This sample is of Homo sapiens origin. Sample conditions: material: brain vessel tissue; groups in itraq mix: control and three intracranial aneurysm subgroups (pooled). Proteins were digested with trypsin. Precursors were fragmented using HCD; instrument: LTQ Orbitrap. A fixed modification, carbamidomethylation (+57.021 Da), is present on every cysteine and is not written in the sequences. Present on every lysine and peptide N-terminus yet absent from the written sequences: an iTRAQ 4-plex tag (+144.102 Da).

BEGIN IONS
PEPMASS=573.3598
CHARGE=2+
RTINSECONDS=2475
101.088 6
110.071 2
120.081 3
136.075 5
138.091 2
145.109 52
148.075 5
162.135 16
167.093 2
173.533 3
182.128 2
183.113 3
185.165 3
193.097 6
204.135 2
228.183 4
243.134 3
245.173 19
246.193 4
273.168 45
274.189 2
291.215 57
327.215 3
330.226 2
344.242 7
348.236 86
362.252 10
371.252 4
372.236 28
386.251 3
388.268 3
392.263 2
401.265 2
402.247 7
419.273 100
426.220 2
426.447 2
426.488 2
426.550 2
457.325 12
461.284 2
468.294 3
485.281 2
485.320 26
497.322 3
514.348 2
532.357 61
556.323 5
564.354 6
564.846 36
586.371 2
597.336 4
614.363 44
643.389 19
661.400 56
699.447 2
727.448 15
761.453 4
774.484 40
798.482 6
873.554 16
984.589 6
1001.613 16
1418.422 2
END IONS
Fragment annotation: 145.109 cleaved tag, 243.134 IE internal, 245.173 a1, 273.168 b1, 274.189 y1-NH3, 291.215 y1, 330.226 y2-H2O, 344.242 a2, 348.236 y2, 372.236 b2, 401.265 y3-H2O, 402.247 y3-NH3, 419.273 y3, 457.325 a3, 468.294 b3-NH3, 485.320 b3, 514.348 y4-H2O, 532.357 y4, 564.354 prec-H2O²⁺, 564.846 prec-NH3²⁺, 586.371 a4, 597.336 b4-NH3, 614.363 b4, 643.389 y5-H2O, 661.400 y5, 727.448 b5, 774.484 y6, 798.482 b6, 873.554 y7
Sequence: QVIELAGK
Match probability: 99%
PTMs: only the fixed ones
Explained intensity: 84%
Cleavages seen: 7 of 7
Organism: Homo sapiens